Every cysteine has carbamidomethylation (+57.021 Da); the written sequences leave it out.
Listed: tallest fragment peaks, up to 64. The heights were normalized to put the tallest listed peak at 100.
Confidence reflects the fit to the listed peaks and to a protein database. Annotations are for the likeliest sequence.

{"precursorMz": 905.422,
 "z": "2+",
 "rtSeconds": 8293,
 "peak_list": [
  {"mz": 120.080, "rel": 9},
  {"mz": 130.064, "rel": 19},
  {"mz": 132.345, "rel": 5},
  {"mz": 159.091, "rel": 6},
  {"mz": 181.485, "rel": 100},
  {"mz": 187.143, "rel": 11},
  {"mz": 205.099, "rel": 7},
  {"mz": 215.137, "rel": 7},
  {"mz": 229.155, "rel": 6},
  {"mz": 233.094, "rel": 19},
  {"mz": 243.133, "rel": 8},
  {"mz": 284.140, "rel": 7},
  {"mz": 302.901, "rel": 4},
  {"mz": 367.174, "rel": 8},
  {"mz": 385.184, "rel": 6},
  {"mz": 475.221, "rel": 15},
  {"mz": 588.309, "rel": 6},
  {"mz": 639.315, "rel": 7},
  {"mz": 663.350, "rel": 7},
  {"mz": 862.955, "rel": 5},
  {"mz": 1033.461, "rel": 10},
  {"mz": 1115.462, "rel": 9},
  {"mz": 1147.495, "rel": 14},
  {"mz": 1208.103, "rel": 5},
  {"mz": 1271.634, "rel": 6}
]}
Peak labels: {"663.350": "y(5)", "233.094": "b(2) +TM", "475.221": "b(4) +IE", "588.309": "b(5) +L", "1033.461": "b(9)", "1147.495": "b(10) +N", "205.099": "a(2)", "367.174": "int(PWT-H2O)", "385.184": "int(PWT)", "120.080": "imm. F", "159.091": "imm. W"}
Match: TMIELSDNENPWTIF
Reliability: 0.90
Formula: C81H120N18O27S
Monoisotopic mass: 1808.8291 Da
Share of listed intensity explained: 35%
Protein match: Ubiquitin carboxyl-terminal hydrolase 7 (USP7, Q93009)
Protein positions: 647-661
Protein's organism: Homo sapiens
Termini: one end was not made by the enzyme

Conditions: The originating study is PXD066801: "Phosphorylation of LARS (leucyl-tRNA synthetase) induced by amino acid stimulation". Taxon: Homo sapiens. Cleavage enzyme: trypsin. Acquisition instrument: Orbitrap Eclipse.